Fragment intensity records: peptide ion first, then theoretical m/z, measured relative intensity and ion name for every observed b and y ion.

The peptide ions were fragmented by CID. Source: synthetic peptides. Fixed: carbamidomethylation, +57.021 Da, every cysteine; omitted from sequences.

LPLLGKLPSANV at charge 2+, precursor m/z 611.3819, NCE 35
211.144[15] <b(2)>, 232.129[4] <y(2)>, 303.166[1] <y(3)>,
324.228[35] <b(3)>, 437.312[19] <b(4)>, 487.251[35] <y(5)>,
494.334[14] <b(5)>, 495.821[5] <b(10) 2+>, 506.314[5] <y(10) 2+>,
552.842[18] <b(11) 2+>, 554.840[60] <y(11) 2+>, 600.335[5] <y(6)>,
622.429[9] <b(6)>, 728.430[8] <y(7)>, 735.513[27] <b(7)>,
785.452[100] <y(8)>, 832.565[2] <b(8)>, 898.536[43] <y(9)>,
919.598[3] <b(9)>, 990.635[14] <b(10)>, 1011.620[27] <y(10)>,
1104.678[1] <b(11)>, 1108.672[2] <y(11)>

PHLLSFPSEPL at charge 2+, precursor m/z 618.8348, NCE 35
229.155[46] <y(2)>, 235.119[4] <b(2)>, 348.203[2] <b(3)>,
358.197[2] <y(3)>, 445.229[1] <y(4)>, 461.287[9] <b(4)>,
504.761[4] <b(9) 2+>, 542.282[65] <y(5)>, 548.319[13] <b(5)>,
553.287[13] <b(10) 2+>, 570.308[2] <y(10) 2+>, 689.350[12] <y(6)>,
695.388[52] <b(6)>, 776.383[6] <y(7)>, 792.440[4] <b(7)>,
879.472[4] <b(8)>, 889.467[2] <y(8)>, 1008.515[100] <b(9)>

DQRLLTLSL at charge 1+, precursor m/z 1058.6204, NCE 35
815.535[2] <y(7)>, 840.494[2] <b(7)>, 927.526[6] <b(8)>,
943.594[100] <y(8)>

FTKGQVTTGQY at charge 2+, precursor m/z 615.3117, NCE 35
182.081[3] <y(1)>, 249.123[6] <b(2)>, 310.140[7] <y(2)>,
331.187[3] <b(6) 2+>, 367.161[16] <y(3)>, 377.218[7] <b(3)>,
432.235[7] <b(8) 2+>, 434.240[7] <b(4)>, 460.745[7] <b(9) 2+>,
468.209[28] <y(4)>, 491.254[3] <y(9) 2+>, 524.775[67] <b(10) 2+>,
541.777[3] <y(10) 2+>, 562.298[32] <b(5)>, 569.257[88] <y(5)>,
661.367[100] <b(6)>, 668.325[26] <y(6)>, 762.414[38] <b(7)>,
796.384[3] <y(7)>, 853.405[23] <y(8)>, 863.462[30] <b(8)>,
920.484[13] <b(9)>, 981.500[20] <y(9)>, 1048.542[12] <b(10)>

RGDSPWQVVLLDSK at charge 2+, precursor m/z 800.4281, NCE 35
234.145[20] <y(2)>, 329.157[28] <b(3)>, 349.172[22] <y(3)>,
414.193[7] <b(7) 2+>, 416.189[8] <b(4)>, 462.256[39] <y(4)>,
463.728[23] <b(8) 2+>, 513.242[27] <b(5)>, 544.311[9] <y(9) 2+>,
569.804[15] <b(10) 2+>, 575.340[54] <y(5)>, 626.346[3] <b(11) 2+>,
674.408[34] <y(6)>, 699.321[10] <b(6)>, 727.375[2] <b(13) 2+>,
773.477[16] <y(7)>, 827.379[23] <b(7)>, 901.535[3] <y(8)>,
926.448[53] <b(8)>, 1025.516[86] <b(9)>, 1087.615[2] <y(9)>,
1138.600[63] <b(10)>, 1184.667[10] <y(10)>, 1251.684[51] <b(11)>,
1271.699[36] <y(11)>, 1366.711[100] <b(12)>, 1386.726[1] <y(12)>,
1443.748[2] <y(13)>, 1453.743[19] <b(13)>